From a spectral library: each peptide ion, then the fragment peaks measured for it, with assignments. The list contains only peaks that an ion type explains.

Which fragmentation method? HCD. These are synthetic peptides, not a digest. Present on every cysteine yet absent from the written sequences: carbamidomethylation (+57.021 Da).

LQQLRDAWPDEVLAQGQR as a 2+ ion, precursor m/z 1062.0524
175.12	19	y_1+
242.15	9	b_2+
360.20	7	y_3+
370.21	12	b_3+
559.29	8	y_5+
639.40	9	b_5+
672.37	7	y_6+
754.42	50	b_6+
771.44	17	y_7+
825.45	9	b_7+
900.49	100	y_8+
941.48	8	y_16++
1011.54	26	b_8+
1053.54	81	parent-NH3++
1112.56	51	y_10+
1223.61	84	b_10+
1298.65	10	y_11+
1352.64	22	b_11+
1369.68	30	y_12+
1466.70	8	y_13-H2O+
1484.74	10	y_13+
1564.83	9	b_13+
1635.88	8	b_14+
Est. probability: 0.99